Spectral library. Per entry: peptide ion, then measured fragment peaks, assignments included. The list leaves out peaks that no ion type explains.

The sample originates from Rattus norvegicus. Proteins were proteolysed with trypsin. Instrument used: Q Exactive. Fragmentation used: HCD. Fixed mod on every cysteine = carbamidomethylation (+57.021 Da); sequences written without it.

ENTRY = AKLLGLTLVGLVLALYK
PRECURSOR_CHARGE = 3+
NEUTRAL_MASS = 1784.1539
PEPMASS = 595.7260
143.118 22.4 [internal LG-CO]
147.113 31.1 [y1]
171.113 17.3 [internal LG]
185.165 25.0 [internal LV-CO]
187.144 13.0 [internal LT-CO]
200.140 14.3 [b2]
213.160 19.6 [internal LV]
215.138 14.8 [internal LT]
233.165 16.7 [b5-H2O 2+]
270.181 27.8 [internal LVG]
284.196 17.7 [internal LLG]
310.175 36.6 [y2]
423.258 22.1 [y3]
426.309 15.6 [b4]
494.298 39.1 [y4]
607.381 48.4 [y5]
679.451 32.5 [b7-H2O]
697.460 40.3 [b7]
706.451 51.9 [y6]
792.527 16.2 [b8-H2O]
810.542 44.8 [b8]
819.535 16.2 [y7]
876.554 100.0 [y8]
966.631 18.8 [b10]
975.617 25.6 [y9]
Reliability: firm

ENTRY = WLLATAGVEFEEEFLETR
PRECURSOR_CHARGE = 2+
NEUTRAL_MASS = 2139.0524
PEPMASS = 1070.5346
159.092 37.2 [imm. W]
175.119 11.4 [y1]
185.128 8.1 [internal LA]
227.175 7.2 [internal LL]
268.165 8.6 [internal LAT-H2O]
272.176 95.0 [a2]
276.167 27.1 [y2]
286.176 6.6 [internal LAT]
300.171 100.0 [b2]
405.207 11.0 [y3]
413.254 28.1 [b3]
484.289 8.9 [b4]
518.290 8.2 [y4]
567.325 9.9 [b5-H2O]
665.356 12.0 [y5]
794.405 11.4 [y6]
923.445 17.8 [y7]
1052.486 18.0 [y8]
1199.556 40.3 [y9]
1310.578 9.6 [y10-H2O]
1328.598 68.1 [y10]
1427.666 25.5 [y11]
1484.690 93.8 [y12]
1555.729 56.6 [y13]
1656.769 56.7 [y14]
1727.815 43.7 [y15]
1840.914 21.4 [y16]
Reliability: firm

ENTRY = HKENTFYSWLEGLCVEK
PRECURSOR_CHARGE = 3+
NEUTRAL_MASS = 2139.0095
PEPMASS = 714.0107
147.112 38.7 [y1]
159.091 80.0 [imm. W]
535.255 25.2 [y4]
705.361 63.9 [y6]
816.395 23.4 [y13 2+]
834.397 100.0 [y7]
947.484 86.4 [y8]
1007.454 23.3 [b8]
1133.562 29.3 [y9]
1220.594 23.9 [y10]
Reliability: firm